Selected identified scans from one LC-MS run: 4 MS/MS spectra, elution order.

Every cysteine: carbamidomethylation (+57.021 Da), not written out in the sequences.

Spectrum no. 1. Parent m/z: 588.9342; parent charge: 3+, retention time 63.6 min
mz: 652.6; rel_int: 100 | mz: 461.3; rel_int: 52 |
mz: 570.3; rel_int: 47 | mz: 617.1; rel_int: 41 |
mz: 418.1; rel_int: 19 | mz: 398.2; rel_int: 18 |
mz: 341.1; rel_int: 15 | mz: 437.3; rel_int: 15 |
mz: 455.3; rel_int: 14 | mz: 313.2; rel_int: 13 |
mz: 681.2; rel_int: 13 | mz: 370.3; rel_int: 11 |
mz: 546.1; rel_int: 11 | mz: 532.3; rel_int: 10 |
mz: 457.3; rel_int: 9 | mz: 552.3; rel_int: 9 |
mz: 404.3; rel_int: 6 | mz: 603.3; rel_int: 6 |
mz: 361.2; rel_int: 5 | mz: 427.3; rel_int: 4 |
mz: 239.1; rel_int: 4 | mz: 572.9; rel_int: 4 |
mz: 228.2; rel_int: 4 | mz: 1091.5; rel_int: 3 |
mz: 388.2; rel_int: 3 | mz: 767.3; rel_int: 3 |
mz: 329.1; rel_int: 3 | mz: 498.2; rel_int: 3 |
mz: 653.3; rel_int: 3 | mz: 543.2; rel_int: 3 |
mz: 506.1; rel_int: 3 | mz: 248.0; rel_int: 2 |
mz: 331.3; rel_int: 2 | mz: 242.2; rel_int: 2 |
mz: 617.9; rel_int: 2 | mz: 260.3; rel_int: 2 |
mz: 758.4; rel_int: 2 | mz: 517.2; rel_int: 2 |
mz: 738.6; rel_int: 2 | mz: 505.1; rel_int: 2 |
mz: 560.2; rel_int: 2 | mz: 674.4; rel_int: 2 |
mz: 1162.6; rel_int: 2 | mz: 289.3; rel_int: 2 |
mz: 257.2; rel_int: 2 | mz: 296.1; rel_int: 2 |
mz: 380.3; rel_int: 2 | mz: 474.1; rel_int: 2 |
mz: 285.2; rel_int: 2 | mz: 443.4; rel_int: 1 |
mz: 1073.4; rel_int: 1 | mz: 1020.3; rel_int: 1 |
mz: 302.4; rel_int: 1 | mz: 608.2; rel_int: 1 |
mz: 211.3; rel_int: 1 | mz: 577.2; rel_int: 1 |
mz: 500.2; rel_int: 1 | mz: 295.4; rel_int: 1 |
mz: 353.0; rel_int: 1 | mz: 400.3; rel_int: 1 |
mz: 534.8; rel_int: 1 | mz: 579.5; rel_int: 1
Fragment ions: 404.3 [y4], 461.3 [y5], 532.3 [y6], 572.9 [b15-H2O²⁺], 603.3 [y7], 617.1 [b16²⁺], 652.6 [b17²⁺], 681.2 [b18²⁺], 758.4 [b20-H2O²⁺], 1091.5 [b14], 1162.6 [b15]
Peptide: GGYGGLGGGSDAAAAAAGDGGR (fairly high)
Precursor error: -0.9 ppm; Source protein: Major ampullate spidroin 3B variant 1 (MaSp3B1, A0A8X6WL15); Location: 492-513

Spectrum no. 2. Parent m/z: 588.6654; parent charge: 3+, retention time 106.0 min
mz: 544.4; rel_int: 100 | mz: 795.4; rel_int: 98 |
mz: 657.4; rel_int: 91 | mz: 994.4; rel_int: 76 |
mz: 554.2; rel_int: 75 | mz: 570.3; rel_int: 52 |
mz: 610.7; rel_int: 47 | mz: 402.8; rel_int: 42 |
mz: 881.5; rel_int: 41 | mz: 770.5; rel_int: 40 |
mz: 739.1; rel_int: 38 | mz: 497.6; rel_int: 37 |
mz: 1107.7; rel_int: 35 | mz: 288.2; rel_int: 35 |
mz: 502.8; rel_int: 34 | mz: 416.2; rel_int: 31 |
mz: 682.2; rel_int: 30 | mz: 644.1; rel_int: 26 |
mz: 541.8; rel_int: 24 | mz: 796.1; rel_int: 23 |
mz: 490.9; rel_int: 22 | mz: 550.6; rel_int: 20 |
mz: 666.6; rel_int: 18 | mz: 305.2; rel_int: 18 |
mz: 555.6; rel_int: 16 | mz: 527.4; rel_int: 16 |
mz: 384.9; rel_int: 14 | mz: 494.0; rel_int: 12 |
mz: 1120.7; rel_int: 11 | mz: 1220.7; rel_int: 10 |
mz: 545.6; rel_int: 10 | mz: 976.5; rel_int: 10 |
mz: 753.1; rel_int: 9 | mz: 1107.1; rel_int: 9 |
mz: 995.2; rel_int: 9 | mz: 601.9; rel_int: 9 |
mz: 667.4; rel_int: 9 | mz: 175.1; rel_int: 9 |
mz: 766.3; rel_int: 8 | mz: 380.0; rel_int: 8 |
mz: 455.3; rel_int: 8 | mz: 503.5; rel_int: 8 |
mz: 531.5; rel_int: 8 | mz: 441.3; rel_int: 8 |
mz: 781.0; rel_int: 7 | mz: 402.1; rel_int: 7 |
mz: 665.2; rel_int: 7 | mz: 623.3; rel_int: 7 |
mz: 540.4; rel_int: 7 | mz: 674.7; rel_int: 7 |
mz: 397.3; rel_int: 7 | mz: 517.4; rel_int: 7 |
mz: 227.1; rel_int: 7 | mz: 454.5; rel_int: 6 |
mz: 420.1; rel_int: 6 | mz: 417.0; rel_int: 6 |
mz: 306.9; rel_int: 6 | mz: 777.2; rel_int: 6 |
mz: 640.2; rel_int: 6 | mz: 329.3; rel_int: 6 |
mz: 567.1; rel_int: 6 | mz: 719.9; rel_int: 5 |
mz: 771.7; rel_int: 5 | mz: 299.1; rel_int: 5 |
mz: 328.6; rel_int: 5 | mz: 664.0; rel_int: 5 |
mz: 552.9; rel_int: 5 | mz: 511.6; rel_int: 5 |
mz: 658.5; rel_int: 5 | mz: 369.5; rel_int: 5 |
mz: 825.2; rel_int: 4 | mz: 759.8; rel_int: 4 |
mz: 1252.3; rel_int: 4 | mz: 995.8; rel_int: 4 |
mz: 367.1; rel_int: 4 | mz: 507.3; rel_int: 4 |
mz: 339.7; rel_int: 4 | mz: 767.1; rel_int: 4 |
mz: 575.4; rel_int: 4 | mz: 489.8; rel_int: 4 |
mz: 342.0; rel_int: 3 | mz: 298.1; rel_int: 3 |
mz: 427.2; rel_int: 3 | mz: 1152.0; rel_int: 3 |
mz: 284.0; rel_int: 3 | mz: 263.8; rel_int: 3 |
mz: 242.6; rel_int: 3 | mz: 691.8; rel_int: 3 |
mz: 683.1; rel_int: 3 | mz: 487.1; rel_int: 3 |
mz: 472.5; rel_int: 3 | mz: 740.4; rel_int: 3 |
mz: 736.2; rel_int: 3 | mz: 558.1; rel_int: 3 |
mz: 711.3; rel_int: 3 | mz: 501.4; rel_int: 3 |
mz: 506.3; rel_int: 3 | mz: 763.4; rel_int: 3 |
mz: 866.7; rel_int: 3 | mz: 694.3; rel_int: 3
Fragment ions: 175.1 [y1], 288.2 [y2], 329.3 [y5²⁺], 397.3 [b5], 416.2 [y3], 441.3 [b10²⁺], 527.4 [y4-NH3], 541.8 [y9²⁺], 544.4 [y4], 554.2 [b12²⁺], 601.9 [b13-H2O²⁺], 610.7 [b13²⁺], 657.4 [y5], 658.5 [y5 M+1], 682.2 [b8], 683.1 [b8 M+1], 719.9 [y13²⁺], 739.1 [b15²⁺], 770.5 [y6], 771.7 [y6 M+1], 795.4 [b16²⁺], 881.5 [b10], 976.5 [b11-H2O], 994.4 [b11], 1107.7 [b12], 1220.7 [b13]
Peptide: GGPNADAVAQILLQQLR (high)
Precursor error: +3.1 ppm; Source protein: Uncharacterized protein (TNCV_844401, A0A8X7BKM8); Location: 102-118

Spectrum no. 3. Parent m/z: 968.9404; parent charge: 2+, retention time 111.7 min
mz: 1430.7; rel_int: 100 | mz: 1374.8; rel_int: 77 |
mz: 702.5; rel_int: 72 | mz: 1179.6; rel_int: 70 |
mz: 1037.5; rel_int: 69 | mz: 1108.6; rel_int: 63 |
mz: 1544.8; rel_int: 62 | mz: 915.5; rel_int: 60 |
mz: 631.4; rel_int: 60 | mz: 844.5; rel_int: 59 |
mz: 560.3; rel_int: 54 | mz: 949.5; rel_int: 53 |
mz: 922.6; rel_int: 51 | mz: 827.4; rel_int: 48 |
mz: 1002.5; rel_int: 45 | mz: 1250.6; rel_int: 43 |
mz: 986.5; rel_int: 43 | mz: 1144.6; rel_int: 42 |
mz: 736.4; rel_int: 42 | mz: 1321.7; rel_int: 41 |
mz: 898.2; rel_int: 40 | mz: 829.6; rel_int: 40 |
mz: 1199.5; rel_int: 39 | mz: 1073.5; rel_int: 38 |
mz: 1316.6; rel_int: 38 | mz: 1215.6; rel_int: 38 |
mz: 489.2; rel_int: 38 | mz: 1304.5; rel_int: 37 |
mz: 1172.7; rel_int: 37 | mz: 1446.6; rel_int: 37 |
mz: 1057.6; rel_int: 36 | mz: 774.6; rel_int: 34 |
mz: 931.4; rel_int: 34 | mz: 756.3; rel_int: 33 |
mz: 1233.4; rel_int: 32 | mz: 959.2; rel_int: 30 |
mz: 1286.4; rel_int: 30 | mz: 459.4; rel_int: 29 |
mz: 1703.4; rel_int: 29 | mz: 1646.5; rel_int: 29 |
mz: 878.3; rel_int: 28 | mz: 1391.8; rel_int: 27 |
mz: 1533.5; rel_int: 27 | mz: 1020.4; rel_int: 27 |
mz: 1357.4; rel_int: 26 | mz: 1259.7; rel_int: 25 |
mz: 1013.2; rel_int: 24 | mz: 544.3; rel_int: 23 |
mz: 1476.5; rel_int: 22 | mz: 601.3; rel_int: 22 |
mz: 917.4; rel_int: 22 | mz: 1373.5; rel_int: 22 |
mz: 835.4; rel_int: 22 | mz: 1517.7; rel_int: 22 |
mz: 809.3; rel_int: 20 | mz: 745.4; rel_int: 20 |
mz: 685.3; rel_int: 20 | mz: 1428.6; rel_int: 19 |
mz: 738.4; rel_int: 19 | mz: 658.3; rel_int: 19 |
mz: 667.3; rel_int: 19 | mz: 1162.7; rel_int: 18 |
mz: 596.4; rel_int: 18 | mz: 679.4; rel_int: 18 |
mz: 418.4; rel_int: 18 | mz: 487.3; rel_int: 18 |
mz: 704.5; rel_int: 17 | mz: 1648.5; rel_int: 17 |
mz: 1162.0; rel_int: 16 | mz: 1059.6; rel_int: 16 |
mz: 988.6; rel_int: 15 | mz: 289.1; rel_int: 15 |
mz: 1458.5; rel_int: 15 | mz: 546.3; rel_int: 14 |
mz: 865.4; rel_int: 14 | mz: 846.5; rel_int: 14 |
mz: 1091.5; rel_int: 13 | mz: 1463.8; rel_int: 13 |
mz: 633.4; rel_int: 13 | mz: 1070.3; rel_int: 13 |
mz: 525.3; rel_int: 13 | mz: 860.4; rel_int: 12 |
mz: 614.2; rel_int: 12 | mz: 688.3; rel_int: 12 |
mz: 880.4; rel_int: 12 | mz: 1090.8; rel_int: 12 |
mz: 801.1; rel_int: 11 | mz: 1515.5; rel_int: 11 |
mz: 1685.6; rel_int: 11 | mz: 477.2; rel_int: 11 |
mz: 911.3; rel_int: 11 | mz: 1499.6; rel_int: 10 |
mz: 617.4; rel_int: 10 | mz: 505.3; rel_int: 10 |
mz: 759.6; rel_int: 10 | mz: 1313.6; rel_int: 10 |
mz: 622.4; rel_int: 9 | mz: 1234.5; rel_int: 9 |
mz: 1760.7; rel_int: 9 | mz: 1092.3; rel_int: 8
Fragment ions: 289.1 [y3], 477.2 [a6], 487.3 [b6-H2O or y5-H2O], 505.3 [y5 or b6], 544.3 [b7-H2O], 601.3 [b8-H2O], 631.4 [y15²⁺], 633.4 [y7], 658.3 [b9-H2O], 688.3 [y17²⁺], 704.5 [y8], 745.4 [b10-H2O], 846.5 [y10], 860.4 [b11-H2O], 878.3 [b11], 917.4 [y11], 949.5 [b12], 988.6 [y12], 1002.5 [b13-H2O], 1020.4 [b13], 1059.6 [y13], 1073.5 [b14-H2O], 1091.5 [b14], 1092.3 [b14 M+1], 1144.6 [b15-H2O], 1162.7 [b15], 1215.6 [b16-H2O], 1233.4 [b16], 1234.5 [b16 M+1], 1286.4 [b17-H2O], 1304.5 [b17], 1533.5 [b20]
Peptide: GGYGGLGGGSDAAAAAAGATDGGR (high)
Precursor error: -0.4 ppm; Source protein: Major ampullate spidroin 3C variant 1 (MaSp3C1, A0A8X7BMM6); Location: 893-916

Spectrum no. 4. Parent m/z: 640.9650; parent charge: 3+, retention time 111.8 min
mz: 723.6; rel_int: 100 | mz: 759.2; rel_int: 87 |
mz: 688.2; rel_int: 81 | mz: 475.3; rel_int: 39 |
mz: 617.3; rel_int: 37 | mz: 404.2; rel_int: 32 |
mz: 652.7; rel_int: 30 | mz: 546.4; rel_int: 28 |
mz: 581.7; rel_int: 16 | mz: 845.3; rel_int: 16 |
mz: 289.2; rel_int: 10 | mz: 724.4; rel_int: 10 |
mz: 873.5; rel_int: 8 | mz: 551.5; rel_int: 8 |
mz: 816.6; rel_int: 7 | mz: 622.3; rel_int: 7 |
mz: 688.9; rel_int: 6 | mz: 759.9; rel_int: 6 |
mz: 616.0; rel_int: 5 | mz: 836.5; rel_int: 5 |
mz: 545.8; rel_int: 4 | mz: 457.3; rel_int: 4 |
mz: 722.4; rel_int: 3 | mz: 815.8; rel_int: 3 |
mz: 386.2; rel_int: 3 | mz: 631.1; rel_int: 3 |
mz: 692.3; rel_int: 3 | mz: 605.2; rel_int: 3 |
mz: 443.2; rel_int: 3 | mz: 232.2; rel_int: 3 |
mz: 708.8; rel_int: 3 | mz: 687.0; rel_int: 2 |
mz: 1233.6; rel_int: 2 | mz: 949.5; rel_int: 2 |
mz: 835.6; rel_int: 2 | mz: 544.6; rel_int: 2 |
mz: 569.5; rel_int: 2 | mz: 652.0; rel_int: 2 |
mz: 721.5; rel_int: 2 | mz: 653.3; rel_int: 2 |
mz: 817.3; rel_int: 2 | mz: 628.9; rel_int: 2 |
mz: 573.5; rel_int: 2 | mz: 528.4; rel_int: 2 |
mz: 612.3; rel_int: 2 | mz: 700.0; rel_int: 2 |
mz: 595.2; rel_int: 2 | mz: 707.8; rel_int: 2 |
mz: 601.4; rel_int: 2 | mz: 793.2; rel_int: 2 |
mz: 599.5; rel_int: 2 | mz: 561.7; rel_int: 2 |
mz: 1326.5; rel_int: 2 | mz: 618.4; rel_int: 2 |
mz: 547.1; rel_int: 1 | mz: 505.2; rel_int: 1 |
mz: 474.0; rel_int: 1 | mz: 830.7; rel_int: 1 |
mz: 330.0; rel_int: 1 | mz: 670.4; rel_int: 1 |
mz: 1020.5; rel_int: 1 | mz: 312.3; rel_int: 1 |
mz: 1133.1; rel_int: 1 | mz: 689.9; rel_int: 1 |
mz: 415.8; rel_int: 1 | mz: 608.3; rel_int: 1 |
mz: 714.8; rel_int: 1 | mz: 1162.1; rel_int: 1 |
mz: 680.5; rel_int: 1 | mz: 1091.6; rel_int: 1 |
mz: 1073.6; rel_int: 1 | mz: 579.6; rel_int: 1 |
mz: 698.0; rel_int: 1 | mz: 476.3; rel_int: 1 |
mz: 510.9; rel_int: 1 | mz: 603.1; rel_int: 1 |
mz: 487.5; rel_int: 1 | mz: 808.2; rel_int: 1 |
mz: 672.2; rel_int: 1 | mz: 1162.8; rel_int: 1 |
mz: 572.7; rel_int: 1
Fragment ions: 232.2 [y2], 289.2 [y3], 386.2 [y4-H2O], 404.2 [y4], 457.3 [y5-H2O], 475.3 [y5 or b12²⁺], 546.4 [y6 or b14²⁺], 581.7 [b15²⁺], 617.3 [y7], 618.4 [y7 M+1], 652.0 [y16²⁺], 652.7 [b17²⁺], 688.2 [y8 or b18²⁺], 708.8 [y18²⁺], 723.6 [b19²⁺], 759.2 [y9 or b20²⁺], 836.5 [b22-H2O²⁺], 845.3 [b22²⁺], 949.5 [b12], 1233.6 [b16]
Peptide: GGYGGLGGGSDAAAAAAAAADGGR (fairly high)
Precursor error: +0.5 ppm

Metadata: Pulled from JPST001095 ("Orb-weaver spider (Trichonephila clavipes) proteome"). organism=Trichonephila clavipes. The enzyme used for digestion was trypsin. Instrument used: LTQ Orbitrap. Fragment m/z values are accurate only to about 0.5.